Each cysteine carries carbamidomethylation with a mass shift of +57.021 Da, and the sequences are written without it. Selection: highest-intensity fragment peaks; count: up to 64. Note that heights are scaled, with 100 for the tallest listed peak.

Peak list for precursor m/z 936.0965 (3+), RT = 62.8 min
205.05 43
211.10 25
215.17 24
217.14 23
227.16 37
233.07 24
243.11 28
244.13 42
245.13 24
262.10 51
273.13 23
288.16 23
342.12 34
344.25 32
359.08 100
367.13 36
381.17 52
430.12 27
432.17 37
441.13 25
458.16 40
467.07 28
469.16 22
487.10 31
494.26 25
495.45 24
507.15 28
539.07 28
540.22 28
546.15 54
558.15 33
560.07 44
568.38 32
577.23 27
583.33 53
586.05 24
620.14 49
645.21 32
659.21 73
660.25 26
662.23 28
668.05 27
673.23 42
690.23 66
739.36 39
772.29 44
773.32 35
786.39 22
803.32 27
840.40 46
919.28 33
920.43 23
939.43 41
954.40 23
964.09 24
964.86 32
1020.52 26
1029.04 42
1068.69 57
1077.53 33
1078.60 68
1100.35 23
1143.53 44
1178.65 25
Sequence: DQDVFM(+15.99)GDFPIMTDTGTFIINGAER
Estimated confidence: 60%
Also possible: DQDVFMGDFPIM(+15.99)TDTGTFIINGAER - 30%
Precursor neutral mass: 2805.268 Da
Fragment assignments under the best match: 359.08: b3, 659.21: y6, 546.15: y5, 772.29: y7, 244.13: b2, 458.16: b4, 432.17: y4, 1077.53: y10, 919.28: y8, 430.12: a4, 577.23: a5, 660.25: y6 13C, 1020.52: y9, 441.13: b4-NH3, 1178.65: y11, 920.43: y8 13C

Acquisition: Taxonomy: Bacillus subtilis subsp. subtilis NCIB 3610 = ATCC 6051 = DSM 10. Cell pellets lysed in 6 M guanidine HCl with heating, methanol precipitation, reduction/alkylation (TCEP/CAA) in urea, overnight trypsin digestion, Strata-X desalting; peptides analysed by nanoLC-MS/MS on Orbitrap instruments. Sample details: strain: NCIB 3610; material: pellicle biofilm cells; time: 32 h. Protein cleavage by trypsin. Fragmentation used: HCD. The fragment scans are low resolution (about ±0.5 m/z).